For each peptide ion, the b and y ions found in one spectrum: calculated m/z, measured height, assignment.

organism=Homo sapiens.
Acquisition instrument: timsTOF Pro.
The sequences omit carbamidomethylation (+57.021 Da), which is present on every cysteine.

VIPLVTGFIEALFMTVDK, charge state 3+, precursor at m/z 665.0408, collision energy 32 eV
427.228 804 y7^2+
593.296 757 y5
740.365 562 y6
827.503 492 b8
853.449 999 y7
924.486 749 y8

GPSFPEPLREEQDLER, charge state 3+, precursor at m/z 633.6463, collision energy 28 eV
242.114 746 b3
389.182 353 b4
417.246 289 y3
486.235 181 b5
537.762 294 y8^2+
594.304 312 y9^2+
642.831 560 y10^2+
660.331 289 y5
707.352 212 y11^2+
755.878 999 y12^2+
829.413 457 y13^2+
872.929 375 y14^2+
918.416 249 y7

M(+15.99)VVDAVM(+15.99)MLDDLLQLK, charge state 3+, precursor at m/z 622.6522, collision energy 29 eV
346.180 906 b3
388.255 985 y3
501.340 999 y4
532.244 863 b5
614.424 371 y5
631.312 942 b6
729.451 906 y6
778.347 856 b7
844.477 806 y7
909.388 171 b8
957.562 642 y8
1088.602 371 y9
1235.637 71 y10

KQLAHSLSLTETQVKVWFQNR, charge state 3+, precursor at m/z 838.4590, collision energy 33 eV
564.289 999 y4
578.341 266 b5
604.835 696 b11^2+
653.357 452 y10^2+
655.359 303 b12^2+
665.373 516 b6
768.402 133 y12^2+
868.460 696 y14^2+
882.504 292 b16^2+
968.518 643 y16^2+
1204.659 462 y9
1208.663 383 b11
1309.711 356 b12

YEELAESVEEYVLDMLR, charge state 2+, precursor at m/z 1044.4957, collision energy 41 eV
293.113 840 b2
535.240 999 b4
606.277 859 b5
735.320 280 b6
746.423 570 y6
822.352 654 b7

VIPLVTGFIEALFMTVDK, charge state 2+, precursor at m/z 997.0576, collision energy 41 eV
310.213 999 b3
593.296 258 y5
623.413 376 b6
680.434 449 b7
740.365 455 y6
827.503 320 b8
924.486 202 y8
1053.529 455 y9
1140.666 399 b11
1370.702 135 y12

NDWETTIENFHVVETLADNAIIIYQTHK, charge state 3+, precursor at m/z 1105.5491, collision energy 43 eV
416.156 514 b3
513.278 999 y4
646.247 811 b5
747.294 346 b6
789.425 188 y6
902.509 485 y7
964.955 930 b16^2+
1015.594 465 y8
1106.592 890 y19^2+
1284.677 939 y22^2+

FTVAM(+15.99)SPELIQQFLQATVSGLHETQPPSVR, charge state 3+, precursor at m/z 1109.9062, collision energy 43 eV
348.192 873 b3
419.229 718 b4
457.241 659 y8^2+
566.264 207 b5
653.296 503 b6
683.383 777 y6
1048.050 429 y19^2+
1050.533 466 y9
1105.560 999 b10
1112.079 592 y20^2+
1168.621 703 y21^2+
1338.211 385 y24^2+

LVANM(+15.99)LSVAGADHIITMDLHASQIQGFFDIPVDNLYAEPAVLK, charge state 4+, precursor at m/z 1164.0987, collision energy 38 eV
527.355 648 y5
559.316 745 y10^2+
656.398 754 y6
714.890 999 y13^2+
727.435 535 y7
771.432 526 y14^2+
890.498 280 y8
1203.101 833 b23^2+
1232.652 88 y11
1259.643 762 b24^2+
1428.773 798 y13

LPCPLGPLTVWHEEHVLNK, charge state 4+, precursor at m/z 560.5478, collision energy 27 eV
261.156 598 y2
371.175 414 b3
374.240 999 y3
468.228 572 b4
473.308 513 y4
503.259 743 y8^2+
581.312 164 b5
596.299 440 y9^2+
610.367 447 y5
638.333 631 b6
645.833 717 y10^2+
696.357 802 y11^2+
735.386 270 b7
739.410 440 y6
752.899 605 y12^2+
801.425 789 y13^2+
829.936 769 y14^2+
848.470 401 b8
868.452 473 y7
886.478 749 y15^2+
935.005 434 y16^2+
1005.511 348 y8
1048.586 118 b10
1191.591 263 y9

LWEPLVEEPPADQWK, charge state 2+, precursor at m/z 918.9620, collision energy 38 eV
300.171 872 b2
333.192 507 y2
429.213 370 b3
461.251 659 y3
526.266 314 b4
576.278 309 y4
639.350 294 b5
738.419 603 b6
744.367 249 y6
841.420 999 y7
867.461 411 b7
970.463 254 y8
996.504 436 b8
1099.505 193 y9
1198.574 279 y10
1311.658 269 y11
1408.711 390 y12